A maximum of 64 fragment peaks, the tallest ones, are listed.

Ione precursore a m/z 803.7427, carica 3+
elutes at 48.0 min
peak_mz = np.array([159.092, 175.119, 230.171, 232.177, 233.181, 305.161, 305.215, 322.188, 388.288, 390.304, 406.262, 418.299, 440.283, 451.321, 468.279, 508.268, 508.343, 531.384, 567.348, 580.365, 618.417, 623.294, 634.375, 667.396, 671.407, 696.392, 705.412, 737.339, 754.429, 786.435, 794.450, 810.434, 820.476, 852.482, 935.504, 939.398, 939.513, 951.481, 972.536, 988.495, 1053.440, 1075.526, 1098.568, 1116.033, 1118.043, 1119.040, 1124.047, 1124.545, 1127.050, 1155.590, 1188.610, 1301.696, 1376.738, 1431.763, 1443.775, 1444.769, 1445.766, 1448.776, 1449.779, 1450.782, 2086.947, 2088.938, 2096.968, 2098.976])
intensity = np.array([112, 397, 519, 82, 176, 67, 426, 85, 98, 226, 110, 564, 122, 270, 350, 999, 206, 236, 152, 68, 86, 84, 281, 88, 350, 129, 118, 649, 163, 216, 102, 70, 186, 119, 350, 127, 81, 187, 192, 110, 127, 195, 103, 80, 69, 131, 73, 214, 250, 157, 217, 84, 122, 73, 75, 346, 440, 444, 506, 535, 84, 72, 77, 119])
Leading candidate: [TMTpro]-YVENNK[TMTpro]NSDNDWFR - 0.99
Calculated mass: 2408.2006 Da
Error: +2.3 ppm
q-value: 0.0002
Protein match: Ubiquitin-fold modifier-conjugating enzyme 1 (Ufc1, Q9CR09)
Location: 42-55
Precursor neutral mass: 2408.206 Da
Stretches of unproven order: N5-K6, S8-D9
Peak annotations:
- imm W, 159.09
- y1, 175.12
- y2-NH3, 305.16
- whole tag, 305.22
- y2, 322.19
- a1, 440.28
- b1, 468.28
- y3, 508.27
- b2, 567.35
- y4, 623.29
- b3, 696.39
- y5, 737.34
- b4, 810.43
- y7, 939.40
- b11++, 951.48
- y8, 1053.44
Probably co-isolated: [TMTpro]-ILSSDDYGK[TMTpro] (2+, m/z 803.46): y1 451.32, y2 508.34, b2 531.38, b3 618.42, y3 671.41, y4 786.44, b5 820.48, b6 935.50, y6 988.50, y7 1075.53, b7 1098.57, b8 1155.59, y8 1188.61

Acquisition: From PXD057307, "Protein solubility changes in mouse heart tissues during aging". Sample organism: Mus musculus. Sample details: material: heart tissue; fraction: 40. Cleaved with trypsin. Mass spectrometer Q Exactive HF, fragmentation HCD.